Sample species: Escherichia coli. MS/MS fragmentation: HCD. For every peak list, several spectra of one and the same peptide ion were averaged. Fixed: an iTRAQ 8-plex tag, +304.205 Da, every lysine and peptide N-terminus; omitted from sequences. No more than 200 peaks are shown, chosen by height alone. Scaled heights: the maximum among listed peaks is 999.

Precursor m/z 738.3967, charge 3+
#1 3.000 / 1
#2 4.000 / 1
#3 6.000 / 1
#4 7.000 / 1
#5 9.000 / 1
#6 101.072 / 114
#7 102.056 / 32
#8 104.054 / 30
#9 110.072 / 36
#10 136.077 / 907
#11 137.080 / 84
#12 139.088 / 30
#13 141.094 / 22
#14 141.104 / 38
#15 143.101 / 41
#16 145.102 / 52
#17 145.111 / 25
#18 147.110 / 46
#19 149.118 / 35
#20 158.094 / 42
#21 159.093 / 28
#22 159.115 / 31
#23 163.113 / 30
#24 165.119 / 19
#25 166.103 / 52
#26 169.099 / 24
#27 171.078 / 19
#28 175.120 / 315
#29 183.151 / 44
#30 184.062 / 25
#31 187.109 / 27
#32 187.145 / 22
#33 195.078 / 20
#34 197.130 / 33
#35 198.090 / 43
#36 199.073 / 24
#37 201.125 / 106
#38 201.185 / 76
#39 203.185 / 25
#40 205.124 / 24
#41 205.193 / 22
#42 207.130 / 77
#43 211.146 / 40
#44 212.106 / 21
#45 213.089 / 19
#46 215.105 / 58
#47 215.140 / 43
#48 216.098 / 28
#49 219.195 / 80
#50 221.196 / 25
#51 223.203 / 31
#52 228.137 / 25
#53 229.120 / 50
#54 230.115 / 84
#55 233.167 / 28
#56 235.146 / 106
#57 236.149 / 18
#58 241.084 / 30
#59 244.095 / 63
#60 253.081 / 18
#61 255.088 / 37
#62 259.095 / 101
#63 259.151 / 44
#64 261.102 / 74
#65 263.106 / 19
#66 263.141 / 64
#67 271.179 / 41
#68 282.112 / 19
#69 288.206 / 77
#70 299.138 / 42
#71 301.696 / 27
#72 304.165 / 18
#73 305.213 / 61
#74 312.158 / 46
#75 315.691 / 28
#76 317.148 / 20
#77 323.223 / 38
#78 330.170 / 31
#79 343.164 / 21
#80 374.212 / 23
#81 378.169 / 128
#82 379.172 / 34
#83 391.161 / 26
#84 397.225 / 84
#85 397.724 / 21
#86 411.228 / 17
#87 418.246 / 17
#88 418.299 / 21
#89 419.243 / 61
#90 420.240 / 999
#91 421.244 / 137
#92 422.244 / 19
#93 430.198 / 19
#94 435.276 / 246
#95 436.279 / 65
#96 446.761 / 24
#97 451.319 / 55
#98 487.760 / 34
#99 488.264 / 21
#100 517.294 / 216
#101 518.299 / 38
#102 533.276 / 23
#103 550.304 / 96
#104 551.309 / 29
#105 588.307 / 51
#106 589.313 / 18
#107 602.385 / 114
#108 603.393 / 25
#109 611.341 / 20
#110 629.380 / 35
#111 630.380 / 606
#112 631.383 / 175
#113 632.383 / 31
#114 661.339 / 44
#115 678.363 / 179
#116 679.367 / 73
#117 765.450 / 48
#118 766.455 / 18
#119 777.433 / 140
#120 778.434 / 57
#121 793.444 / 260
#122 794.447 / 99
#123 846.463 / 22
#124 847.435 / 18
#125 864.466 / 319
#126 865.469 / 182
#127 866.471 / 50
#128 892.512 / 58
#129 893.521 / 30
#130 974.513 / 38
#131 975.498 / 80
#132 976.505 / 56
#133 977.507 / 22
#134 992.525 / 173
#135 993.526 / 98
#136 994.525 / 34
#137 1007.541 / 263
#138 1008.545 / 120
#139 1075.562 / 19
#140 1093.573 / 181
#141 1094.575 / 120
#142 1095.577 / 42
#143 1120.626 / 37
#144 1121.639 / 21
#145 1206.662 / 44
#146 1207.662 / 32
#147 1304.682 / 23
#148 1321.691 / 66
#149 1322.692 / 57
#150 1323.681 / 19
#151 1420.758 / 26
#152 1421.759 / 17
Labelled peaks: immonium Q 101.072, immonium Y 136.077, immonium Y isotope 137.080, y1-NH3 158.094, internal-SV-CO 159.115, internal-SV-H2O 169.099, y1 175.120, internal-PI-CO 183.151, internal-SV 187.109, internal-LT-CO 187.145, internal-LT-H2O 197.130, internal-QS-H2O 198.090, internal-DL-CO 201.125, internal-PI 211.146, internal-TQ-H2O 212.106, internal-VD 215.105, internal-LT 215.140, internal-QS 216.098, internal-VQ 228.137, internal-DL 229.120, internal-TQ 230.115, internal-YV-CO 235.146, internal-YV-CO isotope 236.149, internal-QD 244.095, internal-DF 263.106, internal-YV 263.141, y2-NH3 271.179, y2 288.206, internal-TQS-H2O 299.138, intact tag 305.213, internal-DLT-H2O 312.158, internal-TQS 317.148, internal-DLT 330.170, internal-VQD 343.164, internal-PIY 374.212, internal-YVD 378.169, internal-YVD isotope 379.172, internal-QDF 391.161, y3-NH3 418.246, b1 420.240, b1 isotope 421.244, b1 2nd isotope 422.244, internal-SVQD 430.198, y3 435.276, y3 isotope 436.279, y8-H2O++ 487.760, y8-H2O++ isotope 488.264, b2 517.294, b2 isotope 518.299, y4-NH3 533.276, y4 550.304, y4 isotope 551.309, internal-PIYVD 588.307, internal-PIYVD isotope 589.313, a3 602.385, a3 isotope 603.393, b3 630.380, b3 isotope 631.383, b3 2nd isotope 632.383, y11++ 661.339, y5 678.363, y5 isotope 679.367, a4 765.450, a4 isotope 766.455, y6 777.433, y6 isotope 778.434, b4 793.444, b4 isotope 794.447, y7-H2O 846.463, y7-NH3 847.435, y7 864.466, y7 isotope 865.469, y7 2nd isotope 866.471, b5 892.512, b5 isotope 893.521, y8-H2O 974.513, y8-NH3 975.498, y8-NH3 isotope 976.505, y8-NH3 2nd isotope 977.507, y8 992.525, y8 isotope 993.526, y8 2nd isotope 994.525, b6 1007.541, b6 isotope 1008.545, y9-H2O 1075.562, y9 1093.573, y9 isotope 1094.575, y9 2nd isotope 1095.577, b7 1120.626, b7 isotope 1121.639, y10 1206.662, y10 isotope 1207.662, y11 1321.691, y11 isotope 1322.692, y11 2nd isotope 1323.681, y12 1420.758, y12 isotope 1421.759
Candidates, best first: {"DPIYVDLTQSVQDFLR": "99%"}
Modified residues: only the fixed ones | Monoisotopic mass: 2212.1683 Da | Explained intensity: 83% | Species: Escherichia coli | Order taken from the database: none